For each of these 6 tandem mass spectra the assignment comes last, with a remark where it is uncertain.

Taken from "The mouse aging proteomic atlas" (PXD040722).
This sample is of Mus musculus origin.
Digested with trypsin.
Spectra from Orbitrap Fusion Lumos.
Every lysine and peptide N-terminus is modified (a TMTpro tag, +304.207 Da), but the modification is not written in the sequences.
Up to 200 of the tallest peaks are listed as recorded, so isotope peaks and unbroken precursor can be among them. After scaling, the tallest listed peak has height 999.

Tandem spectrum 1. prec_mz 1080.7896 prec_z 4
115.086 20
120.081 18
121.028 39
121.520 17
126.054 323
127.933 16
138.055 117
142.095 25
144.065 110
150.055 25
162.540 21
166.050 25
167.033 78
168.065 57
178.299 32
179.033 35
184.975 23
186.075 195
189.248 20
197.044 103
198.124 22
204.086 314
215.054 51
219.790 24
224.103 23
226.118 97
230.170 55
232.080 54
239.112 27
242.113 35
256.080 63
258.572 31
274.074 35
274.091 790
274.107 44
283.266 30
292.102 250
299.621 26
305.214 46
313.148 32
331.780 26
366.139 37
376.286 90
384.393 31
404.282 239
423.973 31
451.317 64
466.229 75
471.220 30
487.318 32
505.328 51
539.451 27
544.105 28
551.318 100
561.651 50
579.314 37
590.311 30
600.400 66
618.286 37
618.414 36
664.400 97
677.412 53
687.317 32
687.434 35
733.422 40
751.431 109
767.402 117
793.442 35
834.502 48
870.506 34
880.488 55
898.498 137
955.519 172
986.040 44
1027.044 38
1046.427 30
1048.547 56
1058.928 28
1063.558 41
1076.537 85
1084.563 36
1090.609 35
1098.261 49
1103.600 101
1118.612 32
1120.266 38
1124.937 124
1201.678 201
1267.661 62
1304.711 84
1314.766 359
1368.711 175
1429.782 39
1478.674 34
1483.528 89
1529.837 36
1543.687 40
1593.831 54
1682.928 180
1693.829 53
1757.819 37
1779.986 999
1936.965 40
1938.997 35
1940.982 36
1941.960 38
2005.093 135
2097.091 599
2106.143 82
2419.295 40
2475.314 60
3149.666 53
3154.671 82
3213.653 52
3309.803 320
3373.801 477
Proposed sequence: VM(ox)LSFGPSGATPQPPGVDLPSPSRPEK + O-linked sugar of composition HexNAc1Hex1NeuAc2 (+947.323 Da) (site open) [0.90]
Peaks accounted for: 451.317 [y1] | 677.412 [y3] | 1201.678 [y8] | 1314.766 [y9] | 1429.782 [y10] | 793.442 [y12^2] | 1682.928 [y13] | 561.651 [y13^3] | 1779.986 [y14] | 2005.093 [y16] | 2106.143 [y17] | 2475.314 [y22] | 404.282 [b1] | 551.318 [b2] | 664.400 [b3] | 751.431 [b4] | 898.498 [b5] | 955.519 [b6] | 1267.661 [b10] | 1368.711 [b11] | 1593.831 [b13] | 487.318 [b2-64] | 600.400 [b3-64] | 687.434 [b4-64] | 733.422 [b4-18] | 834.502 [b5-64] | 880.488 [b5-18] | 1304.711 [b11-64] | 376.286 [a1] | 870.506 [a5] | 138.055 [HexNAc fragment oxonium] | 144.065 [HexNAc fragment oxonium] | 168.065 [HexNAc-2H2O oxonium] | 186.075 [HexNAc-H2O oxonium] | 204.086 [HexNAc oxonium] | 274.091 [NeuAc-H2O oxonium] | 292.102 [NeuAc oxonium] | 366.139 [HexHexNAc oxonium] | 1124.937 [Y0^3] | 198.124 [int(PQ-28)] | 224.103 [int(GPS-18)] | 226.118 [int(PQ)] | 242.113 [int(GPS)] | 313.148 [int(PSGA)] | 466.229 [int(PPGVD)] | 579.314 [int(PPGVDL)] | 305.214 [intact tag]

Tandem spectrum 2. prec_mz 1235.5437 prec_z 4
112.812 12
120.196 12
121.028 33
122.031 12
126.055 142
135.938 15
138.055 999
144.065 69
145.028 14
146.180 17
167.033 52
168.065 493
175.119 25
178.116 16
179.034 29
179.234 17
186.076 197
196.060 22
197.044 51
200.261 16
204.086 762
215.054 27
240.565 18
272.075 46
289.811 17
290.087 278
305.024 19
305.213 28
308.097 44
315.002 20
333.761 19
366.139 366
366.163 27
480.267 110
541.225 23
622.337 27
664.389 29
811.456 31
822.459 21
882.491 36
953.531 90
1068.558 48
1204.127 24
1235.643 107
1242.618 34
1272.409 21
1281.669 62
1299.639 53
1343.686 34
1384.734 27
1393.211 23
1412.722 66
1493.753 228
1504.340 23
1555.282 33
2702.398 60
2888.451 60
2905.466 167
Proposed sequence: N(HexNAc4Hex5NeuGc2)ISEGFSGIPDNVDAAFALPAHR [0.90]
Peaks accounted for: 175.119 [y1] | 480.267 [y4] | 664.389 [y6] | 811.456 [y7] | 882.491 [y8] | 953.531 [y9] | 1068.558 [y10] | 1281.669 [y12] | 1493.753 [y14] | 138.055 [HexNAc fragment oxonium] | 144.065 [HexNAc fragment oxonium] | 168.065 [HexNAc-2H2O oxonium] | 186.076 [HexNAc-H2O oxonium] | 204.086 [HexNAc oxonium] | 290.087 [NeuGc-H2O oxonium] | 308.097 [NeuGc oxonium] | 366.139 [HexHexNAc oxonium] | 2702.398 [Y0] | 2905.466 [Y1] | 541.225 [int(PDNVD)] | 305.213 [intact tag]

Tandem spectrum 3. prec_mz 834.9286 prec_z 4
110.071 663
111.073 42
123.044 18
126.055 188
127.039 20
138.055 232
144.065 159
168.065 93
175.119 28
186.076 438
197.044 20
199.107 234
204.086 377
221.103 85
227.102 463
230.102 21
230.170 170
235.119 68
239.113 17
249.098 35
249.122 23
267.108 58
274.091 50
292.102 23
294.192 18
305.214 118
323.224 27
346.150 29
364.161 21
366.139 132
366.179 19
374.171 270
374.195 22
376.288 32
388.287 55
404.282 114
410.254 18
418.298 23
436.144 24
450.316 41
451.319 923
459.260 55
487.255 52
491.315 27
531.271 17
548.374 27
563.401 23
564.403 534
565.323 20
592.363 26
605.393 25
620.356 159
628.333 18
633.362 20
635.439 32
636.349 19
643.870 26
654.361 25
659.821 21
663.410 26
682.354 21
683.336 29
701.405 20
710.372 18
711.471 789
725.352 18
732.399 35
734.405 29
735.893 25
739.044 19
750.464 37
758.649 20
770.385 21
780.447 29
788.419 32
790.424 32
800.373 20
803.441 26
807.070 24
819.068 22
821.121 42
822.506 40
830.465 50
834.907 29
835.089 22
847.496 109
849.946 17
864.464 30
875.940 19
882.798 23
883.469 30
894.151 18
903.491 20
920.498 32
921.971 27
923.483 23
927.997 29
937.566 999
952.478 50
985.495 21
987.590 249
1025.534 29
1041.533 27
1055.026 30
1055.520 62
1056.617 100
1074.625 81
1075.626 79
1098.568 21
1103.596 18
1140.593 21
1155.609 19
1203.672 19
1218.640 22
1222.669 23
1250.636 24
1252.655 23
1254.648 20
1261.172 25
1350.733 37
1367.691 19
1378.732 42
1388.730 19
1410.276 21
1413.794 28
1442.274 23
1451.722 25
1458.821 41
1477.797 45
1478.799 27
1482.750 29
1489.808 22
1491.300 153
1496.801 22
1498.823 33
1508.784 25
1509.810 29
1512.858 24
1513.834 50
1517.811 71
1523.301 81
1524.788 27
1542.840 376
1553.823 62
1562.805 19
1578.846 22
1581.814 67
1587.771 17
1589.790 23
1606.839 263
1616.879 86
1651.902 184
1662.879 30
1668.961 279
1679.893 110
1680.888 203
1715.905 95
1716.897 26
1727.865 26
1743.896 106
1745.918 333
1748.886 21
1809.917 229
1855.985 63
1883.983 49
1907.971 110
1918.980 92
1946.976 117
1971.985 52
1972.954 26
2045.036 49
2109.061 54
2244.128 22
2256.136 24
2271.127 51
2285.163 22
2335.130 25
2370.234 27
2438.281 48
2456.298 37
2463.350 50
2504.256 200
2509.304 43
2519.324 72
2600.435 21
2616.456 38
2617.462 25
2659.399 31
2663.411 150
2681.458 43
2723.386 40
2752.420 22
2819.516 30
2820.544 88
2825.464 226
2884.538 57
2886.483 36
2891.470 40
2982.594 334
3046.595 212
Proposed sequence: no confident match

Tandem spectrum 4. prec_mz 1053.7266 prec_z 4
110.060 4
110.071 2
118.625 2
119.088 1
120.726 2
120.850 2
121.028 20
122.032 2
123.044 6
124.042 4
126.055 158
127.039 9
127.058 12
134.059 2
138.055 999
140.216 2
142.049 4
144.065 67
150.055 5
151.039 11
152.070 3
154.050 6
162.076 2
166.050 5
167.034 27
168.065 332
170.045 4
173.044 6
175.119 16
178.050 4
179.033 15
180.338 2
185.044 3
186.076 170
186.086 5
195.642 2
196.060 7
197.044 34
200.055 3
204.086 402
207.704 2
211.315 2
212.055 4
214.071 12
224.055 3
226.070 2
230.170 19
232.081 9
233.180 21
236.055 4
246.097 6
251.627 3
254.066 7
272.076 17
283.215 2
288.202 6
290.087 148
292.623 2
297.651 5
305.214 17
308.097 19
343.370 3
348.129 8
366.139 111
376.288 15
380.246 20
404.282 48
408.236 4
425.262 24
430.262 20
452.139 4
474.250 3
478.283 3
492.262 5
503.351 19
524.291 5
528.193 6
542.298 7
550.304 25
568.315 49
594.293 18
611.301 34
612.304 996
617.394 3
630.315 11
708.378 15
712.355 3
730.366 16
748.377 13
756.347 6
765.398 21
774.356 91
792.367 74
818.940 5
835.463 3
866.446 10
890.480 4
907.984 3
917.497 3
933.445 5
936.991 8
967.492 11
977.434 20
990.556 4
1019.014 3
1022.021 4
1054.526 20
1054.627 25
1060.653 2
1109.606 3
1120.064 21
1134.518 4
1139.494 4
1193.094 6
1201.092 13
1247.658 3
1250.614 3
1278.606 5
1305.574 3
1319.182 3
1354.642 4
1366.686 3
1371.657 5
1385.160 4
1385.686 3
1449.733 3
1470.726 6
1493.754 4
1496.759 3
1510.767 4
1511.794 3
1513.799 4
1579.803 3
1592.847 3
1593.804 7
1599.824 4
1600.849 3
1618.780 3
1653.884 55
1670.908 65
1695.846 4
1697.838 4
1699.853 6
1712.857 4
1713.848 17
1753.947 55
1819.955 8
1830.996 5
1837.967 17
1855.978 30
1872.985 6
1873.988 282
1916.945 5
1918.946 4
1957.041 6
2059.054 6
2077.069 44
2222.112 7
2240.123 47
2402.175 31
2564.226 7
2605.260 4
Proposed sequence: VVNSTTGPGEHLR plus an N-glycan near 2540 Da; its composition is open, taking the precursor as the M+1 isotope peak [0.90]
Peaks accounted for: 175.119 [y1] | 425.262 [y3] | 708.378 [y6] | 765.398 [y7] | 967.492 [y9] | 404.282 [b1] | 503.351 [b2] | 594.293 [y5-17] | 748.377 [y7-17] | 376.288 [a1] | 138.055 [HexNAc fragment oxonium] | 144.065 [HexNAc fragment oxonium] | 168.065 [HexNAc-2H2O oxonium] | 186.076 [HexNAc-H2O oxonium] | 204.086 [HexNAc oxonium] | 366.139 [HexHexNAc oxonium] | 1120.064 [Y3^2] | 1201.092 [Y4^2] | 1670.908 [Y0] | 1873.988 [Y1] | 2077.069 [Y2] | 305.214 [intact tag]

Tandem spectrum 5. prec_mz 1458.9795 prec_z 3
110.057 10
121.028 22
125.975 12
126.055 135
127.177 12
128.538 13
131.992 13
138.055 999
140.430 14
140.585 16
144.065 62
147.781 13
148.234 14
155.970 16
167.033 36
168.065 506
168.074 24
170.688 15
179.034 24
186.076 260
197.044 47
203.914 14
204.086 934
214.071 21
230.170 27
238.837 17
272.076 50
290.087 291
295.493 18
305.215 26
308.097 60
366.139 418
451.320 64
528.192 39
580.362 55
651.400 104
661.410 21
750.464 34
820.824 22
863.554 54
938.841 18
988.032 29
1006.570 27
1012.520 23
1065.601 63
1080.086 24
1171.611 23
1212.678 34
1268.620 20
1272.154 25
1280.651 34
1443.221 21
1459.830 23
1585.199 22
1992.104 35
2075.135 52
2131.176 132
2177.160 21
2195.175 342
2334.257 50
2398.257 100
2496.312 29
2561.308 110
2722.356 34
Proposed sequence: NM(ox)TLFSDLVAEK with an N-glycan of about 2383 Da, composition not settled [0.90]
Peaks accounted for: 451.320 [y1] | 580.362 [y2] | 651.400 [y3] | 750.464 [y4] | 863.554 [y5] | 1065.601 [y7] | 1212.678 [y8] | 138.055 [HexNAc fragment oxonium] | 144.065 [HexNAc fragment oxonium] | 168.065 [HexNAc-2H2O oxonium] | 186.076 [HexNAc-H2O oxonium] | 204.086 [HexNAc oxonium] | 290.087 [NeuGc-H2O oxonium] | 308.097 [NeuGc oxonium] | 366.139 [HexHexNAc oxonium] | 528.192 [Hex2HexNAc oxonium] | 1280.651 [Y3^2] | 1992.104 [Y0] | 2195.175 [Y1] | 2398.257 [Y2] | 2722.356 [Y4] | 305.215 [intact tag]

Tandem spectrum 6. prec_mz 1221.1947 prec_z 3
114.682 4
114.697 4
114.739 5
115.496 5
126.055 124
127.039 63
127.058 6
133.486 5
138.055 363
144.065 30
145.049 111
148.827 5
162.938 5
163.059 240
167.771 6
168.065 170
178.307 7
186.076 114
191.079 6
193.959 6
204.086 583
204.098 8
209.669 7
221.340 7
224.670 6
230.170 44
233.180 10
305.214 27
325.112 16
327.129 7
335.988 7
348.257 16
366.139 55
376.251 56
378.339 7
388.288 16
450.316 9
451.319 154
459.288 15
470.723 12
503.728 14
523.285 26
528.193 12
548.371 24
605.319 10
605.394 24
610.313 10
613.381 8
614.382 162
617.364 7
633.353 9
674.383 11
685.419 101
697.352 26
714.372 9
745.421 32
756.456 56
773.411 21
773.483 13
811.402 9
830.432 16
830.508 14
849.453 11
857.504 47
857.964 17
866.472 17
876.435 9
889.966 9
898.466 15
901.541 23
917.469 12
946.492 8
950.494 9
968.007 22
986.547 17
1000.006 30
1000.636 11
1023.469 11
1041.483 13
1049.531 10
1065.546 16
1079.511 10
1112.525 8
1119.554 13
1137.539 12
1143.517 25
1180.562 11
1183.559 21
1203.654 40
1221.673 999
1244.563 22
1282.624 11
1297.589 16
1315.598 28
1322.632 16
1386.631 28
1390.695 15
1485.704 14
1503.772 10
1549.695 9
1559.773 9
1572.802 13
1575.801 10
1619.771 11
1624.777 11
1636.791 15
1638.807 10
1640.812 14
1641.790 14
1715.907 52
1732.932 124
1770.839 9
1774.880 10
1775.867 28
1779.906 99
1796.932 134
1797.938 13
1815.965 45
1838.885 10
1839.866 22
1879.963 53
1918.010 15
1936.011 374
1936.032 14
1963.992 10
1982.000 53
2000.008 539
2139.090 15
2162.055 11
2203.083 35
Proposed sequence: AM(ox)SSN(HexNAc2Hex9)ETAAYK [0.90]
Peaks accounted for: 451.319 [y1] | 614.382 [y2] | 685.419 [y3] | 756.456 [y4] | 857.504 [y5] | 986.547 [y6] | 376.251 [b1] | 523.285 [b2] | 610.313 [b3] | 697.352 [b4] | 1041.483 [b7] | 1183.559 [b9] | 459.288 [b2-64] | 633.353 [b4-64] | 876.435 [b6-64] | 1023.469 [b7-18] | 1119.554 [b9-64] | 1282.624 [b10-64] | 348.257 [a1] | 138.055 [HexNAc fragment oxonium] | 144.065 [HexNAc fragment oxonium] | 168.065 [HexNAc-2H2O oxonium] | 186.076 [HexNAc-H2O oxonium] | 204.086 [HexNAc oxonium] | 366.139 [HexHexNAc oxonium] | 528.193 [Hex2HexNAc oxonium] | 1796.932 [Y0] | 2000.008 [Y1] | 2203.083 [Y2] | 305.214 [intact tag] | 1797.938 [Y0+i]